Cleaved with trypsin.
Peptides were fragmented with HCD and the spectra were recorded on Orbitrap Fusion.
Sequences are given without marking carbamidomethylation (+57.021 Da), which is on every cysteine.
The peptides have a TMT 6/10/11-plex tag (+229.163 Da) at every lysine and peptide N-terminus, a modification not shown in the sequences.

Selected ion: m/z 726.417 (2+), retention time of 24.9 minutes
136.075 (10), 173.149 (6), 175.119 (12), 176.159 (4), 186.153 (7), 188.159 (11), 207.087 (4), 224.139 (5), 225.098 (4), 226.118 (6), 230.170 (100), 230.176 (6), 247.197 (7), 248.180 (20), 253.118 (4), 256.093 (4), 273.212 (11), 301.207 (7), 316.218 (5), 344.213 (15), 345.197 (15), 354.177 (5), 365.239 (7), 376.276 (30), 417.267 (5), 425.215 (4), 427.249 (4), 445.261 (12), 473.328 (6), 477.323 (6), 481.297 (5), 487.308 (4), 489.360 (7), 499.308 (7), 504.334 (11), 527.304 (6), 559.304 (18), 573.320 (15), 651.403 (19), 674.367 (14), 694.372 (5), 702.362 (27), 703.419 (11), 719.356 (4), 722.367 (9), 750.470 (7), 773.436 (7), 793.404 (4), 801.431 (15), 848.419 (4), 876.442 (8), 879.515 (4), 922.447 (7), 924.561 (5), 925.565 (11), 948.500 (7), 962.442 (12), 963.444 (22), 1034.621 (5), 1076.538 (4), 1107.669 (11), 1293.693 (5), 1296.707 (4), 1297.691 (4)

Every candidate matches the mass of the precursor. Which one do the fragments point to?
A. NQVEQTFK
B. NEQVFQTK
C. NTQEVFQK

NTQEVFQK, labeled C. Match counts for b and y ions: 3 for A, 4 for B and 11 for C.

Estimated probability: 99%
Assigned peaks: 230.17 [cleaved tag], 316.22 [a1], 344.21 [b1], 376.28 [y1], 417.27 [a2], 427.25 [b2-H2O], 445.26 [b2], 487.31 [y2-NH3], 504.33 [y2], 573.32 [b3], 651.40 [y3], 674.37 [a4], 702.36 [b4], 750.47 [y4], 773.44 [a5], 801.43 [b5], 879.52 [y5], 948.50 [b6]